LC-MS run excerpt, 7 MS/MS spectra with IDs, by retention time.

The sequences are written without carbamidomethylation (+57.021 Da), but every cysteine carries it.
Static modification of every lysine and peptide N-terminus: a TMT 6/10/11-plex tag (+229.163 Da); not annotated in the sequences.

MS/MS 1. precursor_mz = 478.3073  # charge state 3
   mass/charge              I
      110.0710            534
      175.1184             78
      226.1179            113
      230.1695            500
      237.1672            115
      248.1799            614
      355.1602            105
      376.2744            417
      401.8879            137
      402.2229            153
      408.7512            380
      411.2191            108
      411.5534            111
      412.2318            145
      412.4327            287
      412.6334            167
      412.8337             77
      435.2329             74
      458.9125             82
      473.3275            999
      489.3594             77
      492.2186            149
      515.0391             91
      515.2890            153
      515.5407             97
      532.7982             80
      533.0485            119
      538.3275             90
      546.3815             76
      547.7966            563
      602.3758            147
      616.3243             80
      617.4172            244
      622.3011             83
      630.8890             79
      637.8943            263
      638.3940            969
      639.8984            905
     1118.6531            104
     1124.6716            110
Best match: NKDAGLK
Posterior probability: 90%
Not ruled out: none close
Error: -1.2 ppm | Intensity explained: 18% | Cleavages seen: 4 of 6 | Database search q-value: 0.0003 | Species: Chaetomium thermophilum | Order taken from the database: N1-D3
Interpreted peaks: y1 376.2744 | y2 489.3594 | y3 546.3815 | y4 617.4172 | b3²⁺ 408.7512 | cleaved tag 230.1695

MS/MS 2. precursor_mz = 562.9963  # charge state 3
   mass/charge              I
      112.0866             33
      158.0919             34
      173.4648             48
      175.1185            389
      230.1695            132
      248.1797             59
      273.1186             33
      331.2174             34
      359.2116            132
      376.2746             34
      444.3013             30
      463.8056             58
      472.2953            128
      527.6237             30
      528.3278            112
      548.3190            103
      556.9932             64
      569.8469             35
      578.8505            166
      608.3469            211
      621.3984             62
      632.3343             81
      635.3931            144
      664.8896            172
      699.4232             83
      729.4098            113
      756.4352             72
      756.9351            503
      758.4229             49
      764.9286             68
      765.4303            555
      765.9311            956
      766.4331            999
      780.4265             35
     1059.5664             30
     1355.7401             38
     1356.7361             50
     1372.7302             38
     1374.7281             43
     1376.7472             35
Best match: ELPKETIQDR
Posterior probability: 99%
Not ruled out: none close
Error: -2.8 ppm | Intensity explained: 43% | Cleavages seen: 8 of 9 | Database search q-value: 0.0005 | Species: Chaetomium thermophilum | Order taken from the database: P3-K4
Interpreted peaks: y1 175.1185 | y5 632.3343 | y8²⁺ 608.3469 | y9²⁺ 664.8896 | b1 359.2116 | b2 472.2953 | b4²⁺ 463.8056 | b5²⁺ 528.3278 | b6²⁺ 578.8505 | b7²⁺ 635.3931 | b8²⁺ 699.4232 | b9²⁺ 756.9351 | y1-NH3 158.0919 | y2-NH3 273.1186 | b6-H2O²⁺ 569.8469 | a1 331.2174 | a2 444.3013 | parent-H2O³⁺ 556.9932 | Imm-R-NH3 112.0866 | cleaved tag 230.1695

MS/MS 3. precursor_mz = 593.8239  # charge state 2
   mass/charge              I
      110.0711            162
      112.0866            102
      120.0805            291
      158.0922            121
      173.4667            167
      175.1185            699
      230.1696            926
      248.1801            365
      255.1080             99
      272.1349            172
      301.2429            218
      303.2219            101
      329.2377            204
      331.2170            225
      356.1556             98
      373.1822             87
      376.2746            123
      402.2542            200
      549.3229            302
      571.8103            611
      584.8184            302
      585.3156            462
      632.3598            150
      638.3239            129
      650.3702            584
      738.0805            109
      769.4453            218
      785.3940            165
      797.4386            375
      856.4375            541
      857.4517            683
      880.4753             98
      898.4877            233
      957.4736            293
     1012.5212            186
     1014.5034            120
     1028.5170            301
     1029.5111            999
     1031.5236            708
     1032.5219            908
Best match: TAFTFTNR
Posterior probability: 99%
Not ruled out: none close
Error: -1.1 ppm | Intensity explained: 52% | Cleavages seen: 7 of 7 | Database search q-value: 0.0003 | Species: Chaetomium thermophilum | Order taken from the database: none
Interpreted peaks: y1 175.1185 | y5 638.3239 | y6 785.3940 | y7 856.4375 | b1 331.2170 | b2 402.2542 | b3 549.3229 | b4 650.3702 | b5 797.4386 | b6 898.4877 | b7 1012.5212 | y1-NH3 158.0922 | y2-NH3 272.1349 | y3-NH3 373.1822 | b4-H2O 632.3598 | b6-H2O 880.4753 | a1 303.2219 | a5 769.4453 | parent-H2O²⁺ 584.8184 | parent-NH3²⁺ 585.3156 | Imm-R-NH3 112.0866 | Imm-F 120.0805 | cleaved tag 230.1696

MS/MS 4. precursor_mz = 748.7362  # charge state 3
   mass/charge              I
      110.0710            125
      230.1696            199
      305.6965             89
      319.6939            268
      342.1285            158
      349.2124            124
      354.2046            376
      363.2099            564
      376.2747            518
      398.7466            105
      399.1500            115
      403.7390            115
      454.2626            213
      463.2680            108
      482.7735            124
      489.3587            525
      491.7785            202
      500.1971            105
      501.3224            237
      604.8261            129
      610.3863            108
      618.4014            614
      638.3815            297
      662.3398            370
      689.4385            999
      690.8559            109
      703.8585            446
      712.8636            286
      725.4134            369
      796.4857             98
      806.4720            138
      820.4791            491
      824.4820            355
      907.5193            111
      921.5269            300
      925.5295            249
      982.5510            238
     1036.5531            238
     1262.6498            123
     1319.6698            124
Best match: TIGHSVTGPEDTMAELK
Posterior probability: 99%
Not ruled out: none close
Error: -0.2 ppm | Intensity explained: 95% | Cleavages seen: 13 of 16 | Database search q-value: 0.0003 | Species: Chaetomium thermophilum | Order taken from the database: T1-G3, P9-E10
Interpreted peaks: y1 376.2747 | y2 489.3587 | y3 618.4014 | y4 689.4385 | y5 820.4791 | y6 921.5269 | y7 1036.5531 | y9 1262.6498 | y10 1319.6698 | b3 501.3224 | b4 638.3815 | b4²⁺ 319.6939 | b5 725.4134 | b5²⁺ 363.2099 | b6 824.4820 | b7 925.5295 | b7²⁺ 463.2680 | b8 982.5510 | b8²⁺ 491.7785 | b10²⁺ 604.8261 | b11²⁺ 662.3398 | b12²⁺ 712.8636 | b5-H2O²⁺ 354.2046 | b6-H2O 806.4720 | b6-H2O²⁺ 403.7390 | b7-H2O 907.5193 | b7-H2O²⁺ 454.2626 | b8-H2O²⁺ 482.7735 | b12-H2O²⁺ 703.8585 | a4 610.3863 | a6 796.4857 | internal PED 342.1285 | internal GPED 399.1500 | Imm-H 110.0710 | cleaved tag 230.1696

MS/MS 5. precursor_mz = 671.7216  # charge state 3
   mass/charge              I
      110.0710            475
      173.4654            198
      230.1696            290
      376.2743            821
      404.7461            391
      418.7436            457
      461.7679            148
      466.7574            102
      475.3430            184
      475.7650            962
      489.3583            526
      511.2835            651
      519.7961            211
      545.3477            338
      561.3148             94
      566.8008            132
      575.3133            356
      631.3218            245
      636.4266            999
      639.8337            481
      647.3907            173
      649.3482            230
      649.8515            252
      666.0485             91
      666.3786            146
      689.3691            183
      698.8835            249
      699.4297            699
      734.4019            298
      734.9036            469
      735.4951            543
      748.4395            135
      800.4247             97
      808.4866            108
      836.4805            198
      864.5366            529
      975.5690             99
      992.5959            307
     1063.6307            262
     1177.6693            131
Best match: ITTPGHNAQEVFLK
Posterior probability: 99%
Not ruled out: none close
Error: -1.5 ppm | Intensity explained: 75% | Cleavages seen: 9 of 13 | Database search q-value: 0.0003 | Species: Chaetomium thermophilum | Order taken from the database: I1-T3, P4-H6
Interpreted peaks: y1 376.2743 | y2 489.3583 | y3 636.4266 | y4 735.4951 | y5 864.5366 | y6 992.5959 | y7 1063.6307 | y8 1177.6693 | y11²⁺ 734.9036 | b3 545.3477 | b6 836.4805 | b6²⁺ 418.7436 | b7²⁺ 475.7650 | b8²⁺ 511.2835 | b9²⁺ 575.3133 | b10²⁺ 639.8337 | b11²⁺ 689.3691 | y6-NH3 975.5690 | b7-H2O²⁺ 466.7574 | b9-NH3²⁺ 566.8008 | b10-NH3²⁺ 631.3218 | a6 808.4866 | parent-NH3³⁺ 666.0485 | Imm-H 110.0710 | cleaved tag 230.1696 | parent-NH3³⁺ 13C 666.3786

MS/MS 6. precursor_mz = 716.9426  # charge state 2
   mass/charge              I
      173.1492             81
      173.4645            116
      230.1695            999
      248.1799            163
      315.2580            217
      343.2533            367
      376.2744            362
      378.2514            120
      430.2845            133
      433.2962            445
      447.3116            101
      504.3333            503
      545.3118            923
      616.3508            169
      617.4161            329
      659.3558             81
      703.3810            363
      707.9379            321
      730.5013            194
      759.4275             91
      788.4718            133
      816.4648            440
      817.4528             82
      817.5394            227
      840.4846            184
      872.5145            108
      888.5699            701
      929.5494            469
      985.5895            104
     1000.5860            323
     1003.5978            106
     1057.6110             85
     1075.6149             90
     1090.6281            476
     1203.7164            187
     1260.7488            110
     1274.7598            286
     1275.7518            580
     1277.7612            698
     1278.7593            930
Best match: LSDASLLAGK
Posterior probability: 99%
Not ruled out: none close
Error: +0.3 ppm | Intensity explained: 68% | Cleavages seen: 9 of 9 | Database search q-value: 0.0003 | Species: Chaetomium thermophilum | Order taken from the database: none
Interpreted peaks: y1 376.2744 | y2 433.2962 | y3 504.3333 | y4 617.4161 | y5 730.5013 | y6 817.5394 | y7 888.5699 | y8 1003.5978 | y9 1090.6281 | b1 343.2533 | b2 430.2845 | b3 545.3118 | b4 616.3508 | b5 703.3810 | b6 816.4648 | b7 929.5494 | b8 1000.5860 | b9 1057.6110 | y8-H2O 985.5895 | a1 315.2580 | a6 788.4718 | parent-H2O²⁺ 707.9379 | cleaved tag 230.1695

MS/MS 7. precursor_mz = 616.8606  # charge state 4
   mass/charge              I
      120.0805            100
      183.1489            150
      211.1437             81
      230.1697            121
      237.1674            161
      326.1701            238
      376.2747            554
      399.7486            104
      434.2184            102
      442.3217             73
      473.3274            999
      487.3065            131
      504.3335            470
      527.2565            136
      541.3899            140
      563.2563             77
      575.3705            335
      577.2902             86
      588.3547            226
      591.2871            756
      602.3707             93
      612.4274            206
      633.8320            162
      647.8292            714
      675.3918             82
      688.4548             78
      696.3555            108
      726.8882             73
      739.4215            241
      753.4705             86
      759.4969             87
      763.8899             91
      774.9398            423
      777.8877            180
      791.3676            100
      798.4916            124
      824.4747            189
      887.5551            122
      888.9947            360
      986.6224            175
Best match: IVVAFAGVPHEQAVELAQK
Posterior probability: 99%
Not ruled out: none close
Error: -5.0 ppm | Intensity explained: 45% | Cleavages seen: 14 of 18 | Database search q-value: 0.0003 | Species: Chaetomium thermophilum | Order taken from the database: I1-V2, A6-G7, P9-E11
Interpreted peaks: y1 376.2747 | y2 504.3335 | y3 575.3705 | y4 688.4548 | b2 442.3217 | b3 541.3899 | b4 612.4274 | b5 759.4969 | b7 887.5551 | b8 986.6224 | b11²⁺ 675.3918 | b12²⁺ 739.4215 | b13²⁺ 774.9398 | b14²⁺ 824.4747 | b15²⁺ 888.9947 | y2-NH3 487.3065 | internal PHEQA 563.2563 | Imm-F 120.0805 | cleaved tag 230.1697

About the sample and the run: Origin (species): Thermochaetoides thermophila. Sample details: strain: CGMCC 3.17990; material: mycelium; medium: CCM medium; time: 3 days growth; temperature: 30, 50 and 55 °C mixed in one TMT set; fraction: 12. enzyme=trypsin. Acquired on Q Exactive Plus with HCD.